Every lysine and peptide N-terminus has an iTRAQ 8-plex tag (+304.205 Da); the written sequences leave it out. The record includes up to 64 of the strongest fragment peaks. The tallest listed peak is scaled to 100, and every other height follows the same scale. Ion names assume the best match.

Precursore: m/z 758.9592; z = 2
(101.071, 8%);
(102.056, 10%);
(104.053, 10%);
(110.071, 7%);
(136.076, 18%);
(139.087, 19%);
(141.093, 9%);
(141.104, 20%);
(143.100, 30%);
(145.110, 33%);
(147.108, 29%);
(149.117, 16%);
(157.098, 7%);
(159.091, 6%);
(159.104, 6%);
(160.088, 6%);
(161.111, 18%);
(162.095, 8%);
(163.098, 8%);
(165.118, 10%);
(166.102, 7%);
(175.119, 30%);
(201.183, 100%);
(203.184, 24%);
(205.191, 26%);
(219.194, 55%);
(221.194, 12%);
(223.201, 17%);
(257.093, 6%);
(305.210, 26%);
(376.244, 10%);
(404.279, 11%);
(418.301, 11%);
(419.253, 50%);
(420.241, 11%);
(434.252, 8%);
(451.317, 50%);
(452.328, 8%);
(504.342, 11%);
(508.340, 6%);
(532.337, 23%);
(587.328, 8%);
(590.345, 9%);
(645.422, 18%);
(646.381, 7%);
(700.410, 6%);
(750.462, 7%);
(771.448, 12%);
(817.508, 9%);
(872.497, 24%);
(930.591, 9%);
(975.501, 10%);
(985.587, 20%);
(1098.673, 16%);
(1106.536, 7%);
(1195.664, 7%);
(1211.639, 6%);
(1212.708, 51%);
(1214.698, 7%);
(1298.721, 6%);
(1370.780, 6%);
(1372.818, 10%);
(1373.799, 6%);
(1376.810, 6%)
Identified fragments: 101.07 (Q immonium) | 175.12 (y1) | 305.21 (whole tag) | 419.25 (b1) | 504.34 (a2) | 532.34 (b2) | 587.33 (y5) | 645.42 (b3) | 700.41 (y6) | 771.45 (y7) | 817.51 (b5) | 872.50 (y8) | 930.59 (b6) | 985.59 (y9) | 1098.67 (y10)
ID: NLLTALLQGNR (prob. 0.99)
Molecular formula: C59[13C]7H117N20[15N]O19
Calculated monoisotopic mass: 1515.9040 Da
Error: -0.1 ppm
Explained intensity: 26%
Measured neutral mass: 1515.904 Da

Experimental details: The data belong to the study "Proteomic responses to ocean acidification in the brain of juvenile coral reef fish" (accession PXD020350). The sample was sourced from Acanthochromis polyacanthus. Whole brain proteins from AllPrep flow-through, acetone precipitated, urea lysis, trypsin digestion, Sep-Pak desalting, iTRAQ 8-plex labelling of pooled samples, SCX fractionation into 15 fractions, nanoLC-MS/MS on Q Exactive HF, positive mode, top-10 HCD, three technical replicates. Sample conditions: material: whole brain; time: juvenile, 5 weeks old; extract: protein, tryptic peptides, SCX fractionated; mixed channels: control and elevated CO2 (short-term, long-term, inter-generational) for sensitive and tolerant parental phenotypes. Protein digestion was performed with trypsin. Acquisition instrument: Q Exactive HF.